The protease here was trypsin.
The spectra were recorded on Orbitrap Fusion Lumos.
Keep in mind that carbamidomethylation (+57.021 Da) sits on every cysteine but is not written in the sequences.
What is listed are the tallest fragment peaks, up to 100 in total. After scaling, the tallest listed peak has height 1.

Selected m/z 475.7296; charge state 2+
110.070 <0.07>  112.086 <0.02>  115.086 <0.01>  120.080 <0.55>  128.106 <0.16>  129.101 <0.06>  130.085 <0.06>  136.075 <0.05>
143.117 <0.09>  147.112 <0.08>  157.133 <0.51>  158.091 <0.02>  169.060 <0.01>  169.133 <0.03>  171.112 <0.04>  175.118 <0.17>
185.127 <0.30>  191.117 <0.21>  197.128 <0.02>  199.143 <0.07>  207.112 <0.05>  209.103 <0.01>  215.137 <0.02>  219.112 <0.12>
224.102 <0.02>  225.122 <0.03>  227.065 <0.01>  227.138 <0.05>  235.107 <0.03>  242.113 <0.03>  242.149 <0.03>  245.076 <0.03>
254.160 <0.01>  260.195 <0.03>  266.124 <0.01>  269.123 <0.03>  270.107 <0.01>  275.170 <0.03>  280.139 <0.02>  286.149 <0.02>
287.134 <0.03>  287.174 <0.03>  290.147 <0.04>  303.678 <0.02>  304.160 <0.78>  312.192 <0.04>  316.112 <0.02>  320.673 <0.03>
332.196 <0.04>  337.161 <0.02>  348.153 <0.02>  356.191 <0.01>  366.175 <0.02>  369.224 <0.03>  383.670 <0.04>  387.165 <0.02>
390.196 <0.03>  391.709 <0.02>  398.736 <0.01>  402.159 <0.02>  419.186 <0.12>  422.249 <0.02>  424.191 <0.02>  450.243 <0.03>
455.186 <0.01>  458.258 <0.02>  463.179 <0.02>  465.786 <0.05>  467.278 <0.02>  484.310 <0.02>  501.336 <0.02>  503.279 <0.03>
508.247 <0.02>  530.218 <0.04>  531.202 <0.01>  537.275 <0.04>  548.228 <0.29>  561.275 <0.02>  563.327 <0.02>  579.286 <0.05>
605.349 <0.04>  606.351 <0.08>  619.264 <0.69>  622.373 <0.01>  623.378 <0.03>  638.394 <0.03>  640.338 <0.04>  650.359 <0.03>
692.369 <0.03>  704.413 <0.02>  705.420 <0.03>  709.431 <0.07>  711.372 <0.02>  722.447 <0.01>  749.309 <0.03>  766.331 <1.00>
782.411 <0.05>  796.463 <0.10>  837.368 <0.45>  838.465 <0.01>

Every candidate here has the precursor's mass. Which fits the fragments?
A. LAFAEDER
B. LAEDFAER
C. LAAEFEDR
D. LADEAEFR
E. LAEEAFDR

Answer: A

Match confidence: near certain
Labelled peaks:
112.086 R-NH3 immonium
120.080 F immonium
157.133 a2
158.091 y1-NH3
175.118 y1
185.127 b2
191.117 internal AF-CO
219.112 internal AF
227.065 internal ED-H2O
245.076 internal ED
286.149 y2-H2O
287.134 y2-NH3
290.147 internal AFA
304.160 y2
316.112 internal AED
332.196 b3
348.153 internal FAE
383.670 y6(2+)
402.159 y3-NH3
419.186 y3
463.179 internal FAED
530.218 y4-H2O
531.202 y4-NH3
548.228 y4
619.264 y5
749.309 y6-NH3
766.331 y6
837.368 y7